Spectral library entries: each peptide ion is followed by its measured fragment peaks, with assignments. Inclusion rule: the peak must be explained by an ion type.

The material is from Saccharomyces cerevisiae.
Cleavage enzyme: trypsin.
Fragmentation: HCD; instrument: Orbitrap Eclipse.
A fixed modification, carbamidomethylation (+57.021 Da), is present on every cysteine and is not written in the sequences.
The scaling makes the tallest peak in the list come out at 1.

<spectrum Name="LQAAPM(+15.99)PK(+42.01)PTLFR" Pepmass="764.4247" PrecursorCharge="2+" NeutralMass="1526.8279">
<mz>900.531 1080.622 313.188 1144.620 572.814 242.150 175.119 633.373 1222.697 450.770 1286.695 1151.659 384.225 225.124 1215.659 271.141 540.815 240.134 1047.568 512.256 143.118</mz>
<ab>1.000 0.994 0.754 0.750 0.617 0.586 0.312 0.251 0.220 0.189 0.167 0.141 0.111 0.107 0.106 0.105 0.094 0.088 0.066 0.063 0.062</ab>
<ion>"y7" "y9-CH4SO" "b3" "y9" "y9^2" "b2" "y1" "y5" "y11-CH4SO" "y7^2" "y11" "y10-CH4SO" "b4" "b2-NH3" "y10" "internal QAA" "y9-CH4SO^2" "internal AAP" "y8" "internal PM(+15.99)PK(+42.01)" "imm K(ac)"</ion>
</spectrum>
How sure: 0.99

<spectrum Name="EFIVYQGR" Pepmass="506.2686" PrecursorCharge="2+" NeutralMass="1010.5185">
<mz>622.332 523.264 735.416 249.124 277.119 360.200 372.193 120.081 175.120 232.141 259.109 185.165 136.076 390.204 343.173 213.161 233.166 292.131 235.145 186.089 882.484 605.307 158.093 471.262 391.202 261.161 263.140 102.055 215.115 311.670 718.389 101.071 262.136</mz>
<ab>1.000 0.967 0.517 0.515 0.300 0.189 0.126 0.126 0.103 0.098 0.095 0.088 0.065 0.061 0.047 0.043 0.039 0.038 0.027 0.027 0.024 0.024 0.023 0.021 0.020 0.019 0.019 0.018 0.015 0.013 0.011 0.011 0.011</ab>
<ion>"y5" "y4" "y6" "a2" "b2" "y3" "b3-H2O" "imm F" "y1" "y2" "b2-H2O" "internal IV-CO" "imm Y" "b3" "y3-NH3" "internal IV" "internal FI-CO" "internal YQ" "internal VY-CO" "internal QG" "y7" "y5-NH3" "y1-NH3" "b4-H2O" "internal VYQ" "internal FI" "internal VY" "a1" "y2-NH3" "y5^2" "y6-NH3" "imm Q" "y4^2"</ion>
</spectrum>
How sure: 0.99

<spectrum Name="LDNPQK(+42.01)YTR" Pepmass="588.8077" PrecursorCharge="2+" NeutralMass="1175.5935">
<mz>834.447 417.728 126.092 175.119 609.336 948.491 229.119 201.124 1063.519 276.167 439.231 737.394 136.076 396.223 360.195 158.092 259.141 143.118 226.119 157.109</mz>
<ab>1.000 0.868 0.430 0.338 0.316 0.306 0.303 0.279 0.256 0.239 0.230 0.191 0.104 0.073 0.069 0.062 0.061 0.057 0.054 0.052</ab>
<ion>"y6" "y6^2" "imm K(ac)-NH3" "y1" "y4" "y7" "b2" "a2" "y8" "y2" "y3" "y5" "imm Y" "internal PQK(+42.01)" "y5-H2O^2" "y1-NH3" "y2-NH3" "imm K(ac)" "internal PQ" "y1-H2O"</ion>
</spectrum>
How sure: 0.99

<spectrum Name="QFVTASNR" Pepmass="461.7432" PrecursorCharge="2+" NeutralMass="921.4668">
<mz>548.280 647.349 447.232 452.737 258.124 248.140 376.195 175.120 794.417 120.081 101.071 276.135 357.193 201.124 158.093 272.136 359.169 630.324 259.108 289.163 629.337 531.254 375.204 459.225 173.093 173.129 358.178 183.113 145.097 430.208 388.707 112.087 202.083 265.640 429.221 529.276 274.645</mz>
<ab>1.000 0.690 0.417 0.319 0.244 0.231 0.215 0.211 0.120 0.089 0.078 0.074 0.067 0.055 0.054 0.054 0.052 0.045 0.045 0.040 0.040 0.040 0.039 0.038 0.036 0.032 0.031 0.028 0.024 0.021 0.019 0.019 0.018 0.015 0.014 0.013 0.013</ab>
<ion>"y5" "y6" "y4" "prec-H2O^2" "b2-H2O" "a2" "y3" "y1" "y7" "imm F" "a1" "b2" "b3-H2O" "internal VT" "y1-NH3" "y2-NH3" "y3-NH3" "y6-NH3" "b2-NH3" "y2" "y6-H2O" "y5-NH3" "b3" "b4-NH3" "internal TA" "internal VT-CO" "b3-NH3" "internal VT-H2O" "internal TA-CO" "y4-NH3" "y7-H2O^2" "imm R-NH3" "internal SN" "y5-H2O^2" "y4-H2O" "b5-H2O" "y5^2"</ion>
</spectrum>
How sure: 0.99